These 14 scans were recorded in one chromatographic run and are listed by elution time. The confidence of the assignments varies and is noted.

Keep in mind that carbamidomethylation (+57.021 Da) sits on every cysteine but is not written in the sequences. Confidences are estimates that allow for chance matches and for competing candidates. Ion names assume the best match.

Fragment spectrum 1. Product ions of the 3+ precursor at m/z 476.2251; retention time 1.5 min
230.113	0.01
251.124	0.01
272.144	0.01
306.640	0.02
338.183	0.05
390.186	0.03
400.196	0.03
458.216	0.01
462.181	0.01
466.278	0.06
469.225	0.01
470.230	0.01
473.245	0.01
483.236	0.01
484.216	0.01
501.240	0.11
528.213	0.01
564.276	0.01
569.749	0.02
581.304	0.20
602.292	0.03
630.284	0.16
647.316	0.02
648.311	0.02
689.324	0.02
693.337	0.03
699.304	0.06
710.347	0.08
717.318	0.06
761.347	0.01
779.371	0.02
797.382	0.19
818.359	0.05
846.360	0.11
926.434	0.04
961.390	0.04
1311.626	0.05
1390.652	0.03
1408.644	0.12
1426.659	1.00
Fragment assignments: none made
Leading candidate: no confident match
Precursor neutral mass: 1425.653 Da

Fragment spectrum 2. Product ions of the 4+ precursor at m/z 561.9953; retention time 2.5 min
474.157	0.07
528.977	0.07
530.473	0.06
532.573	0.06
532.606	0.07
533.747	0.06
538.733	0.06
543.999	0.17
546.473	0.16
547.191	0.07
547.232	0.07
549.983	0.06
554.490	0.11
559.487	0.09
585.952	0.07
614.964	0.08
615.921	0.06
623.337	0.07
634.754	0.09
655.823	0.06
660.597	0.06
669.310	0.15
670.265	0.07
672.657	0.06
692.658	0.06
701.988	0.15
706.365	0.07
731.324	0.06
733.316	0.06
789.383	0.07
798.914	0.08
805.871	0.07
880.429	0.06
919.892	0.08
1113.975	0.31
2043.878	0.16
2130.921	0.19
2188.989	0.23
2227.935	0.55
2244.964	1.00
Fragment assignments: none made
Leading candidate: unknown
Precursor neutral mass: 2243.952 Da

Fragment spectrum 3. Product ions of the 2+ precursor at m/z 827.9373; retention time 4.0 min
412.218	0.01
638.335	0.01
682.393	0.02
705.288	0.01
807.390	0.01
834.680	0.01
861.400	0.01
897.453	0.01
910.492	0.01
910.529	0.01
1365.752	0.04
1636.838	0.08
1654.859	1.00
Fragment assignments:
y6	682.393
y8 +DL	910.492
y12	1365.752
Leading candidate: CKVNNKDLPAPIER selected as M+1
Match probability: 50%
Other contenders: n/a
Precursor neutral mass: 1653.860 Da (M+1 peak)

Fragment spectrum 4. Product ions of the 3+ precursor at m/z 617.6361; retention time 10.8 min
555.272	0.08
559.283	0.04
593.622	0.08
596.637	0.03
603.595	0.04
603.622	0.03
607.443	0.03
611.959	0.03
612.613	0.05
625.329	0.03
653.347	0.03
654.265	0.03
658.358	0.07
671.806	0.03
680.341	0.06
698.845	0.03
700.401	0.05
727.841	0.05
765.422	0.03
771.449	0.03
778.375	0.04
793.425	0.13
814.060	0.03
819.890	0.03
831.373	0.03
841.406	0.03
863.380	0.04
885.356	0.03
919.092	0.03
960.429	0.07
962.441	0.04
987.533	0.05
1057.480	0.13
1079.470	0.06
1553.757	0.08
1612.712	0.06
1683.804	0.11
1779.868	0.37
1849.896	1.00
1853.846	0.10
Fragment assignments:
y7	885.356
y9 +PP	1079.470
y12²⁺ +YVL	727.841
y13 +V	1553.757
y14²⁺ +Q	841.406
y15³⁺ +P	593.622
b5	559.283
b6 +V	658.358
b7 +L	771.449
parent	1849.896
Leading candidate: APQVYVLPPPAEEMT(+79.97)K selected as M+1
Match probability: 80%
Other contenders: n/a
Precursor neutral mass: 1849.886 Da (M+1 peak)

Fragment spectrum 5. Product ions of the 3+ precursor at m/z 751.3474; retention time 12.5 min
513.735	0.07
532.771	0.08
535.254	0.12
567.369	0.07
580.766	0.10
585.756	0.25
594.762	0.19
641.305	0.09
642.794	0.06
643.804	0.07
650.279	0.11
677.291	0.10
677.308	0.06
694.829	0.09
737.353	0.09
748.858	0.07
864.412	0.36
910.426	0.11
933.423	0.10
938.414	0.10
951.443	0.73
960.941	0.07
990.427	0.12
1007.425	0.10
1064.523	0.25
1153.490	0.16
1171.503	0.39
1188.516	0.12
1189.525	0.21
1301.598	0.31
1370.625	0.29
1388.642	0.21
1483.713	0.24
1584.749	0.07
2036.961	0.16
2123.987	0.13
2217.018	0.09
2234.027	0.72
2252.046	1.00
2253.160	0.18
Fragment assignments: none made
Leading candidate: not identified
Precursor neutral mass: 2251.020 Da

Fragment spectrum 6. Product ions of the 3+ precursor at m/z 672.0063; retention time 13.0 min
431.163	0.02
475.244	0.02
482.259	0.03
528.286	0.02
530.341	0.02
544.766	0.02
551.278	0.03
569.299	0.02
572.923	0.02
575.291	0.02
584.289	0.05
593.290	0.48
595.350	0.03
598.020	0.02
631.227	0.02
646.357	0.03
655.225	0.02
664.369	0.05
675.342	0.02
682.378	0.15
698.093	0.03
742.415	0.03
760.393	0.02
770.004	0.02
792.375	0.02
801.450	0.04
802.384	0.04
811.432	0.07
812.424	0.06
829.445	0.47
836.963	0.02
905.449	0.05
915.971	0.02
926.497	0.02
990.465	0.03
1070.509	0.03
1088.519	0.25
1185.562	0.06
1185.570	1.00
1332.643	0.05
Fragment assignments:
y9	1088.519
y10 +P	1185.570
b5	482.259
b6 +L	595.350
b8 +YA	829.445
b9 +P	926.497
y9-H2O	1070.509
b8-H2O	811.432
a8	801.450
Leading candidate: SSLPPLYAPAVY(+79.97)ELTLIS
Match probability: 30%
Other contenders: SSLPPLYAPAVYELT(+79.97)LIS - 25%
Too few site-determining ions to place the modification firmly.
Precursor neutral mass: 2012.997 Da

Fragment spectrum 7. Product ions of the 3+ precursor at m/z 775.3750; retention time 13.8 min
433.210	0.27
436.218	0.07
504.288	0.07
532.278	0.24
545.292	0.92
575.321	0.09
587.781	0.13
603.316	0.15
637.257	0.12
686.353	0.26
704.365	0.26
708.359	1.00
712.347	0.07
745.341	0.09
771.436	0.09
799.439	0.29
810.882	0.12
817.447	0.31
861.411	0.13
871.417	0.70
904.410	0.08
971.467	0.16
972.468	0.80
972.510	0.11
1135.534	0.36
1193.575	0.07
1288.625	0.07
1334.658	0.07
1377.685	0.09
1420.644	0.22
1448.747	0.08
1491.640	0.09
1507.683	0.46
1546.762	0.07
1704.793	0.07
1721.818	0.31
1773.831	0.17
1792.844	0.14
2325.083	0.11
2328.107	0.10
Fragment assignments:
y16	1721.818
y16²⁺	861.411
y17 +A	1792.844
b3 +LEW(+3.99)	433.210
b4 +V	532.278
b5 +A	603.316
y6-H2O	704.365
y16-NH3	1704.793
a5	575.321
Leading candidate: LEW(+3.99)VAYISNGGGSTYYPDTVK
Match probability: 35%
Other contenders: n/a
Precursor neutral mass: 2323.103 Da

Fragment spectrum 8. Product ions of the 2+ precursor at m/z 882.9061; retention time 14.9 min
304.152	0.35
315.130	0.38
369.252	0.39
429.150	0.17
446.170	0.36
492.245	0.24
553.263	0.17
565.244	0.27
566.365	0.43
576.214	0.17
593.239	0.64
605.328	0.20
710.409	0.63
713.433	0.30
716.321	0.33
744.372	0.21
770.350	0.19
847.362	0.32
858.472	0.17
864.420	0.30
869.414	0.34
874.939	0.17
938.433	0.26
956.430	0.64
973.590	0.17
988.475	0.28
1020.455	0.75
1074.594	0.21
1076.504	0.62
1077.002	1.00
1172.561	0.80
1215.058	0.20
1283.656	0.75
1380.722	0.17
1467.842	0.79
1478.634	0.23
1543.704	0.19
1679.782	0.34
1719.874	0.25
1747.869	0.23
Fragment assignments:
y3 +SPT	304.152
y7	710.409
y9 +PT(+79.97)	988.475
y11 +PS	1172.561
b3 +NAE	315.130
b4 +M	446.170
b5 +F	593.239
b5-NH3	576.214
a5	565.244
Leading candidate: NAEMFPSPT(+79.97)PPLVSPT
Match probability: 85%
Other contenders: n/a
Bond coverage: 6 of 15 | Precursor neutral mass: 1763.798 Da

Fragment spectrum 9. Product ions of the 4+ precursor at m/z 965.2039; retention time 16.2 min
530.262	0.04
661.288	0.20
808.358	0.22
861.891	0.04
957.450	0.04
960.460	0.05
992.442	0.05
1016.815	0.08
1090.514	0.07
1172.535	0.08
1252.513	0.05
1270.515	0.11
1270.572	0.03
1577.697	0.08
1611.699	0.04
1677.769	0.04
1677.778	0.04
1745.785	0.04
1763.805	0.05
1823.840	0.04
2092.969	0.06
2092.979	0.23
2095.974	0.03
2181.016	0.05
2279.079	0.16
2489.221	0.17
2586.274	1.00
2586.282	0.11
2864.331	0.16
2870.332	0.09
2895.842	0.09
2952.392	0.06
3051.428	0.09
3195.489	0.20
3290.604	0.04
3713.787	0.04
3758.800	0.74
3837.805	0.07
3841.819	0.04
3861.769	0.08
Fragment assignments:
y13	1611.699
y15 +VI	1823.840
y18 +PTA	2092.979
y19²⁺ +S	1090.514
y20 +V	2279.079
y22 +PL	2489.221
y23 +P	2586.274
y27³⁺	1016.815
y28 +F	3195.489
b5	530.262
b6 +M	661.288
b7 +F	808.358
b11	1270.515
b14 +PPL	1577.697
b16 +VS	1763.805
b11-H3PO4	1172.535
b11-H2O	1252.513
b16-H2O	1745.785
Leading candidate: SKNAEMFPS(+79.97)PTPPLVSPTAVIEEENDDSVREFSR selected as M+2
Match probability: 45%
Other contenders: SKNAEMFPSPT(+79.97)PPLVSPTAVIEEENDDSVREFSR selected as M+2 - 40%
Too few site-determining ions to place the modification firmly.
Precursor neutral mass: 3856.786 Da (M+2 peak)

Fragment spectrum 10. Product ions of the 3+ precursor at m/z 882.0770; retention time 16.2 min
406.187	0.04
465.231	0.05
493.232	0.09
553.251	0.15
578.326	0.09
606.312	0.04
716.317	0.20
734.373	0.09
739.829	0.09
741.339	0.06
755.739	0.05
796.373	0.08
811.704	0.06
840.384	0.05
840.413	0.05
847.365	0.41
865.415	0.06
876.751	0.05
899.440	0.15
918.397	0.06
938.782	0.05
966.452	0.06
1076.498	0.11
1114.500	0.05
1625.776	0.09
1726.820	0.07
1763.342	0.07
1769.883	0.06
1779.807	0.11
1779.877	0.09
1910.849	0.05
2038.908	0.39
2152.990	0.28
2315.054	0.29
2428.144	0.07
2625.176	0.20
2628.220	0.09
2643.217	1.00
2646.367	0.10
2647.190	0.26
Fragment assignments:
y3 +CAR	406.187
y16	1910.849
y17 +Q	2038.908
y18²⁺ +L	1076.498
y19 +Y	2315.054
y20 +L	2428.144
b4	493.232
b5 +L	606.312
b6 +Q	734.373
y9-H2O	1114.500
a4	465.231
Leading candidate: N(+0.98)TLYLQM(+15.99)SSLKSEDTALYYCAR
Match probability: 50%
Other contenders: n/a
Precursor neutral mass: 2643.209 Da

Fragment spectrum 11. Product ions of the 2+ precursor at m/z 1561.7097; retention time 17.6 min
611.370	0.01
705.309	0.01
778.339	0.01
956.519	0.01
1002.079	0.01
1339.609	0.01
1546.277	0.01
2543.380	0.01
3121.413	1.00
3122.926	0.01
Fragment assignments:
y6	705.309
parent	3121.413
Leading candidate: NAEMFPSPTPPLVS(+79.97)PTAVIEEENDDSVR selected as M+1
Match probability: 25%
Other contenders: NAEMFPSPT(+79.97)PPLVSPTAVIEEENDDSVR selected as M+1 - 15%; NAEMFPSPTPPLVSPT(+79.97)AVIEEENDDSVR selected as M+1 - 10%
Too few site-determining ions to place the modification firmly.
Precursor neutral mass: 3121.405 Da (M+1 peak)

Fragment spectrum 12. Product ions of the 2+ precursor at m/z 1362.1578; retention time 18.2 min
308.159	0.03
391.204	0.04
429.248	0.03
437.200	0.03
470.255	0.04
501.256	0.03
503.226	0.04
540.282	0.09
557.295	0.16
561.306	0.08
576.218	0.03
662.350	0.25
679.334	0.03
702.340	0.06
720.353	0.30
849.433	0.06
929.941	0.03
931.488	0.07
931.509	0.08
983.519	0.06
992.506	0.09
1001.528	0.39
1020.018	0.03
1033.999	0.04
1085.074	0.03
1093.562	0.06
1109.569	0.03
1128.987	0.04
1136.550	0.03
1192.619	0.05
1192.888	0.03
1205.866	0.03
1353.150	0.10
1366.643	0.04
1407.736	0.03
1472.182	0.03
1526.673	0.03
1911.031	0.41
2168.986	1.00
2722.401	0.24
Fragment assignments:
y3 +CLV	391.204
y5 +LG	561.306
y6 +T	662.350
y10	992.506
y11 +T	1093.562
y14 +GDT	1366.643
y15 +C	1526.673
b6	557.295
b7 +Y	720.353
b10 +PLA	1001.528
b7-H2O	702.340
b10-H2O	983.519
parent-H2O²⁺	1353.150
Leading candidate: TTAPSVYPLAPVCGDTTGSSVTLGCLV
Match probability: 90%
Other contenders: n/a
Bond coverage: 10 of 26 | Precursor neutral mass: 2722.301 Da

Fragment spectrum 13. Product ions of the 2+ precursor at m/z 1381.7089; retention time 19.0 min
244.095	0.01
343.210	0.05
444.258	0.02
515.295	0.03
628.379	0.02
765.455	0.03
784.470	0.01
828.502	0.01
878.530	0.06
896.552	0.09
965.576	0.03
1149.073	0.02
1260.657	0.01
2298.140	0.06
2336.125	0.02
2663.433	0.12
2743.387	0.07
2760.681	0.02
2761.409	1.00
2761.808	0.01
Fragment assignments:
y3 +PAR	343.210
y4 +T	444.258
y5 +A	515.295
y6 +L	628.379
y8 +SL	828.502
y12	1260.657
y21	2336.125
b8	896.552
b7-H2O	765.455
b8-H2O	878.530
b9-H3PO4	965.576
Leading candidate: VLTINELIS(+79.97)PNLDTESN(+0.98)SLLATPAR
Match probability: 60%
Other contenders: VLTINELIS(+79.97)PNLDTESNSLLATPAR selected as M+1 - 15%; VLTINELISPNLDT(+79.97)ESNSLLATPAR selected as M+1 - 10%; VLTINELISPNLDTES(+79.97)NSLLATPAR selected as M+1 - 5%
Precursor neutral mass: 2761.403 Da

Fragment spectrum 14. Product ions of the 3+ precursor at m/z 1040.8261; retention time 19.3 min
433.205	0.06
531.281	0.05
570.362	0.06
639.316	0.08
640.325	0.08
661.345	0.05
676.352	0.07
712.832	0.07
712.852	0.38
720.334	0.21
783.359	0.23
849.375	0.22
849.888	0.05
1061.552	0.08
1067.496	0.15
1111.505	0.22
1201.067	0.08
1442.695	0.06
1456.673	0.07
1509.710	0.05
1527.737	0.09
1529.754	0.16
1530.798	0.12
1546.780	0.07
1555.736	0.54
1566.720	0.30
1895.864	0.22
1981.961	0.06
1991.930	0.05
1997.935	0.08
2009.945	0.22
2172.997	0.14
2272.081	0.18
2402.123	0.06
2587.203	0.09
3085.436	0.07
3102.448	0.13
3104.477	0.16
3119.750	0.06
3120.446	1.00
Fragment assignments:
y4	433.205
y6 +WT	720.334
y7 +E	849.375
y9 +YV	1111.505
y13²⁺	783.359
b5	570.362
b9	1061.552
b9²⁺	531.281
b11²⁺ +TD	639.316
b12²⁺ +F	712.852
b13 +M	1555.736
b17	2009.945
b18 +Y	2172.997
b19 +V	2272.081
b20²⁺ +E	1201.067
b21 +W	2587.203
b17-H2O	1991.930
a13	1527.737
a17	1981.961
parent	3120.446
Leading candidate: KQVTLTCMVTDFMPEDIYVEWTNN(+0.98)GK
Match probability: 75%
Other contenders: KQVTLTCMVTDFMPEDIYVEWTN(+0.98)NGK - 15%
Too few site-determining ions to place the modification firmly.
Precursor neutral mass: 3119.456 Da

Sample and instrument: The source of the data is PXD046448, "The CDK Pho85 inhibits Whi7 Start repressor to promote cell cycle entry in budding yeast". Organism of origin: Saccharomyces cerevisiae. Sample details: genotype: wild type. Proteolysis: trypsin.